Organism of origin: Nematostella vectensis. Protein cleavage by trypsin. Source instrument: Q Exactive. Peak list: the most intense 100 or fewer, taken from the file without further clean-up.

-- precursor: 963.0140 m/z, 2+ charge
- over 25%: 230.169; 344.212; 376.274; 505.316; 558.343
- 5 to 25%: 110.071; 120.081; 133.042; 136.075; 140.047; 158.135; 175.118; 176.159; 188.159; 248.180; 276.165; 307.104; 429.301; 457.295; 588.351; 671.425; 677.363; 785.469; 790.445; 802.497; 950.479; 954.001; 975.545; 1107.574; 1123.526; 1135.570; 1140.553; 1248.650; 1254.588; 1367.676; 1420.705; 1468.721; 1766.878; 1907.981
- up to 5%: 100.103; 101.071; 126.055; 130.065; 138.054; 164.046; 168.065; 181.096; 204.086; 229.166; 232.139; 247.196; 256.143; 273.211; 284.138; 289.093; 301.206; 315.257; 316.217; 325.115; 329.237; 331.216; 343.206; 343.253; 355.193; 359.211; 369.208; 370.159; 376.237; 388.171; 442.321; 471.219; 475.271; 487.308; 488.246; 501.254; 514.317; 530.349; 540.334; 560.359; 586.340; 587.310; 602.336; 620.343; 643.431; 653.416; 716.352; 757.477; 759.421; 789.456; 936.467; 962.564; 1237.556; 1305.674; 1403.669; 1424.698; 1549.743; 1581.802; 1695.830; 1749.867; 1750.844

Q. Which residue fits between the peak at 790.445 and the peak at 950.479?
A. It works out to 160.034, which fits cysteine (C) with carbamidomethylation (residue mass 160.031).

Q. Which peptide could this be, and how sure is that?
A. {"[TMT6plex]-NLTLNW[Trp->Kynurenin]C[Carbamidomethyl]LGDEK[TMT6plex]": "probable, 90%"}

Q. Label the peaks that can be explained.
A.
230.169 → whole tag
505.316 → y2
376.274 → y1
558.343 → b3
344.212 → b1
457.295 → b2
677.363 → y4
671.425 → b4
1254.588 → y8
785.469 → b5
1420.705 → b10
429.301 → a2
1468.721 → y10
1367.676 → y9
1123.526 → y7-NH3
950.479 → y6
790.445 → y5
1140.553 → y7
975.545 → b6
1135.570 → b7
954.001 → precursor-H2O 2+
133.042 → imm C(cam)
1107.574 → a7
1248.650 → b8
620.343 → y3
643.431 → a4
653.416 → b4-H2O
540.334 → b3-H2O
316.217 → a1
1549.743 → b11
530.349 → a3
1581.802 → y11
602.336 → y3-H2O
1237.556 → y8-NH3
487.308 → y2-H2O
1403.669 → b10-NH3
1305.674 → b9
757.477 → a5

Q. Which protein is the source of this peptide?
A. A to I editase domain-containing protein (NEMVEDRAFT_v1g118368, A7SHE8), residues 240 to 251.

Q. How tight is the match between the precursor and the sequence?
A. A theoretical m/z of 963.0138 puts the error at +0.2 ppm.